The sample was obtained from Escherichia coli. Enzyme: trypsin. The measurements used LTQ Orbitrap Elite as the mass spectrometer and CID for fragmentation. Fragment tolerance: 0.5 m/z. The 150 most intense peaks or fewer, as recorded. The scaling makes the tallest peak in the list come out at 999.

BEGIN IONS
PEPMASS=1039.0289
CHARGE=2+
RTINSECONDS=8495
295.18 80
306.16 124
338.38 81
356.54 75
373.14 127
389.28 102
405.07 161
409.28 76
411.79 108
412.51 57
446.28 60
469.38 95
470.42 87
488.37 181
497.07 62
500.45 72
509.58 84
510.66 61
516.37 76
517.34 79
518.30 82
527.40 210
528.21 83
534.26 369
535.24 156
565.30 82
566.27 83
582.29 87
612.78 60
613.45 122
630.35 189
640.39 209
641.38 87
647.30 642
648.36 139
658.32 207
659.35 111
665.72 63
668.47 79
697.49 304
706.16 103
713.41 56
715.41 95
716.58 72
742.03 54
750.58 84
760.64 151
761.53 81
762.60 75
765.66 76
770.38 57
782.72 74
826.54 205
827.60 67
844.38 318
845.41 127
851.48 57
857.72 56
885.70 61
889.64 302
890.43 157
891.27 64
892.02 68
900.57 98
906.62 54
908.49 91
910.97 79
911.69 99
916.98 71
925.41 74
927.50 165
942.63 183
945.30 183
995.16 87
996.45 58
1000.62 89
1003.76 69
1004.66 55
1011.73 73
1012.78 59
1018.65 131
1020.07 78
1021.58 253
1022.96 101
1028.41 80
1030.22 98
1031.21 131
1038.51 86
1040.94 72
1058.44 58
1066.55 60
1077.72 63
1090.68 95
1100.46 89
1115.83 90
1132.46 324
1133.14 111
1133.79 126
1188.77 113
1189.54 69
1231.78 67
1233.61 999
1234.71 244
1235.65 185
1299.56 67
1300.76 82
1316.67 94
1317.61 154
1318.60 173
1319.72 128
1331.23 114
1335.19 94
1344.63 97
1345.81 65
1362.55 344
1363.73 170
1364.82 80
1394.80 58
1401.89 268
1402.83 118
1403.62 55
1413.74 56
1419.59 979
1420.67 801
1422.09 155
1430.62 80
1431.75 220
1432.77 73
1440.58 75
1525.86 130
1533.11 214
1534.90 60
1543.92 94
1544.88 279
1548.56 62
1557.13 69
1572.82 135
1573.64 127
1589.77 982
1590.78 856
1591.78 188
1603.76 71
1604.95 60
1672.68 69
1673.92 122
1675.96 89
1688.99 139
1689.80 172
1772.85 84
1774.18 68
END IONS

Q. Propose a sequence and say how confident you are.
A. SGLMVGLGETNEEIIEVMR (confident)

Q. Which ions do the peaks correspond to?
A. 306.16: y2+ | 389.28: b4+ | 405.07: y3+ | 534.26: y4+ | 535.24: y4+ isotope | 630.35: a7+ | 640.39: b7-H2O+ | 641.38: b7-H2O+ isotope | 647.30: y5+ | 648.36: y5+ isotope | 658.32: b7+ | 659.35: b7+ isotope | 715.41: b8+ | 844.38: b9+ | 845.41: b9+ isotope | 889.64: y7+ | 927.50: b10-H2O+ | 945.30: b10+ | 1030.22: parent-H2O++ | 1132.46: y9+ | 1233.61: y10+ | 1234.71: y10+ isotope | 1299.56: b13-H2O+ | 1317.61: b13+ | 1344.63: y11-H2O+ | 1345.81: y11-H2O+ isotope | 1362.55: y11+ | 1363.73: y11+ isotope | 1413.74: b14-NH3+ | 1419.59: y12+ | 1420.67: y12+ isotope | 1430.62: b14+ | 1589.77: y14+ | 1590.78: y14+ isotope | 1672.68: b16+

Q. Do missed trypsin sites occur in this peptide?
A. There are none.